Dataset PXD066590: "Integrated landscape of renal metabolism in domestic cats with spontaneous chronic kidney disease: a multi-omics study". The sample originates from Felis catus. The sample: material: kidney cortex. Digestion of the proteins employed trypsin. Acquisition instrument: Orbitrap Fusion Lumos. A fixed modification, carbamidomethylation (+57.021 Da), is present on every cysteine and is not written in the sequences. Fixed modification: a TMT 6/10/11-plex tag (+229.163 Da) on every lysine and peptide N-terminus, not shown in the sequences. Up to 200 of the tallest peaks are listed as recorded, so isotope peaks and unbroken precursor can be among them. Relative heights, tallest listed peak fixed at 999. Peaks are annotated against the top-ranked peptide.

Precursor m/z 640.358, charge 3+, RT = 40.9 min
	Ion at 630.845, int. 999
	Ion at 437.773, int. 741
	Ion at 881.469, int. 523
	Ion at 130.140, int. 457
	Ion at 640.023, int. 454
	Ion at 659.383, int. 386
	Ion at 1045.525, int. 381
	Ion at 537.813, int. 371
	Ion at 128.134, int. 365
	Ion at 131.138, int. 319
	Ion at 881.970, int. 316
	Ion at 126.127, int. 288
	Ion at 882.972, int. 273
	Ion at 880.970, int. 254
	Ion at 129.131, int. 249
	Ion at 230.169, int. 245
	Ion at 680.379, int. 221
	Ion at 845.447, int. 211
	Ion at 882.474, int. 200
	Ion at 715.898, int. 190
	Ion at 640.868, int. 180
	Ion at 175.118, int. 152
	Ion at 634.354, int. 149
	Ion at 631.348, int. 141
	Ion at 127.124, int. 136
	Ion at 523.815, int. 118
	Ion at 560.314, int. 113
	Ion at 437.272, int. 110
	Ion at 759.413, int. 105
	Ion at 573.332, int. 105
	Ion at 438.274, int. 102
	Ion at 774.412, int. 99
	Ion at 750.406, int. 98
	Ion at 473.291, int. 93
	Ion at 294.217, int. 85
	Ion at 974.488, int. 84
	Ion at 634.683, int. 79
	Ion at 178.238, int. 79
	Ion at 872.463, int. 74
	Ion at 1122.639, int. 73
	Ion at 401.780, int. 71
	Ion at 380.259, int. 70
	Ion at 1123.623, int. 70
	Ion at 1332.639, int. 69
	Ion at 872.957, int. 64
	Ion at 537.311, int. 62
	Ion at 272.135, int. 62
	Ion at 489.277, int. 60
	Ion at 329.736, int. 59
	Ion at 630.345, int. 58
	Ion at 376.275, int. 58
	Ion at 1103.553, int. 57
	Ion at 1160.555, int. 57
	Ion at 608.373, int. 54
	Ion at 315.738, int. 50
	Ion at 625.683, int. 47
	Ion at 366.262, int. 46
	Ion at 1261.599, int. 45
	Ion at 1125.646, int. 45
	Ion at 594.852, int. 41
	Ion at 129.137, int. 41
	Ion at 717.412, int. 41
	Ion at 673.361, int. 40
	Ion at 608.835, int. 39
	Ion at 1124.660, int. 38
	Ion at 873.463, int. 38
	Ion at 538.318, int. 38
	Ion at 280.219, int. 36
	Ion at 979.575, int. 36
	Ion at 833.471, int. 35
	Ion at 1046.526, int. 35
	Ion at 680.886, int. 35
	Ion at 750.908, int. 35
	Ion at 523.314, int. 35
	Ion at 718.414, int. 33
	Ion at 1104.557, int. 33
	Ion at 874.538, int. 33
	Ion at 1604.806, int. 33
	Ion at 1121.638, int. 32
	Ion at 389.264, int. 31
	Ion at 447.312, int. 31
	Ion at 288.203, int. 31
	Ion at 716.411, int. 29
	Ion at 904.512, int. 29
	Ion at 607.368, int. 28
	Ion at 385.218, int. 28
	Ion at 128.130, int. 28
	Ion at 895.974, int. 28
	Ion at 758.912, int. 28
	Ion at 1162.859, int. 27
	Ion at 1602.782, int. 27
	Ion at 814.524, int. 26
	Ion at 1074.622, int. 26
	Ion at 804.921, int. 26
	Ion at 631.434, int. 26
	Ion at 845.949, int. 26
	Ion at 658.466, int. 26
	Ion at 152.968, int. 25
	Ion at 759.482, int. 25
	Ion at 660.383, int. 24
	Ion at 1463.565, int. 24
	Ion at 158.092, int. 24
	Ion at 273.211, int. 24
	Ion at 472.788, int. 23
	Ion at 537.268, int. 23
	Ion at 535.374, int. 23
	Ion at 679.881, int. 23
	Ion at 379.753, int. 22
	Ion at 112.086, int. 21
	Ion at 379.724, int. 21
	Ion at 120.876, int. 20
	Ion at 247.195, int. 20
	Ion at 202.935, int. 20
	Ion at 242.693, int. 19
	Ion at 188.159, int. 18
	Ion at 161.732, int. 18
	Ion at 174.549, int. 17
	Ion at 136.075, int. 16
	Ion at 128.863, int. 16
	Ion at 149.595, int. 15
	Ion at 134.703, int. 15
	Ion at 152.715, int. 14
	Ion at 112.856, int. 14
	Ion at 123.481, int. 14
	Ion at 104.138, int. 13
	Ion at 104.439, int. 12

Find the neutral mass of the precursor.
Applying (m/z − 1.00728) × 3 yields 1918.052 Da.

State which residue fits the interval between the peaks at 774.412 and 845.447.
Gap of 71.035 observed, consistent with residue mass 71.037 for alanine (A).

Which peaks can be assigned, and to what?
  175.118 y(1)
  489.277 y(4)
  560.314 y(5)
  659.383 y(6)
  774.412 y(7)
  845.447 y(8)
  974.488 y(9)
  1045.525 y(10)
  1160.555 y(11)
  1261.599 y(12)
  1332.639 y(13)
  294.217 b(1)++
  658.466 b(2)
  329.736 b(2)++
  380.259 b(3)++
  874.538 b(4)
  437.773 b(4)++
  473.291 b(5)++
  1074.622 b(6)
  537.813 b(6)++
  573.332 b(7)++
  630.845 b(8)++
  680.379 b(9)++
  715.898 b(10)++
  759.413 b(11)++
  158.092 y(1)-NH3
  272.135 y(2)-NH3
  385.218 y(3)-NH3
  750.406 b(11)-H2O++
  634.354 prec-H2O+++
  112.086 immonium R-NH3
  230.169 whole tag
  126.127 reporter ion
  127.124 reporter ion
  128.130 reporter ion
  128.134 reporter ion
  129.131 reporter ion
  129.137 reporter ion
  130.140 reporter ion
  131.138 reporter ion
  438.274 b(4)++ M+1
  538.318 b(6)++ M+1
  631.348 b(8)++ M+1
  634.683 prec-H2O+++ M+1
  660.383 y(6) M+1
  680.886 b(9)++ M+1
  750.908 b(11)-H2O++ M+1
  1046.526 y(10) M+1

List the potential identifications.
KATDAEADVASLNR (0.99)
Looks chimeric with: AYGQALAK, charge 2, m/z 640.39; its peaks: y(1) 376.275, y(2) 447.312, y(4) 631.434, b(6) 833.471, b(7) 904.512, y(7) 979.575